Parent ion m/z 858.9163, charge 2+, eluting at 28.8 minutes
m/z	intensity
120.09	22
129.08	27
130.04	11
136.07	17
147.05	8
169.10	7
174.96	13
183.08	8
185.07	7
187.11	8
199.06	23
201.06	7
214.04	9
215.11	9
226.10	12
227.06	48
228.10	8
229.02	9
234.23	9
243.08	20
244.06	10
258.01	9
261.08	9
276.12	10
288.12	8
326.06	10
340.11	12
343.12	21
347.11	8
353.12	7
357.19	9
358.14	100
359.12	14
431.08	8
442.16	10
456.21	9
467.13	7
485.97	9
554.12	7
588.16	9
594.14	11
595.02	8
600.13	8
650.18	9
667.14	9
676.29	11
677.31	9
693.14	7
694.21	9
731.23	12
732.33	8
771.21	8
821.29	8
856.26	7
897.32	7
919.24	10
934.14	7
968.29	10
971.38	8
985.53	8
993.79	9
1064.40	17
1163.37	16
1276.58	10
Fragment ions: y3+ = 358.14 | y2-H2O+ = 243.08 | imm(Y) = 136.07 | y3+ 13C = 359.12 | y3-H2O+ = 340.11 | y6-H2O+ = 731.23 | b2+ = 276.12 | b8+ = 968.29 | b2-H2O+ = 258.01 | b5-NH3+ = 650.18 | b5+ = 667.14 | y2+ = 261.08 | b7+ = 821.29
Peptide: FKYNNPGFEYVPEL (prob. 0.90)
Modifications: none; Calculated monoisotopic mass: 1715.8195 Da; Share of listed intensity explained: 30%; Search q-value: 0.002; From protein: Regulatory protein zeste (Dmel\CG15107, A0A0B4KFV4); Location: 230-243; Observed mass: 1715.818 Da; Order not fixed by the main ion series: F1-K2, Y3-N5, P6-G7, E9-V11, E13-L14

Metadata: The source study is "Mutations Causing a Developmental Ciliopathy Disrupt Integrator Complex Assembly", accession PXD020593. The study covers Drosophila melanogaster and Homo sapiens. The protease here was trypsin. The mass spectrometer used for acquisition was Orbitrap Fusion. Fragment masses are of low resolution, good to about 0.5 m/z.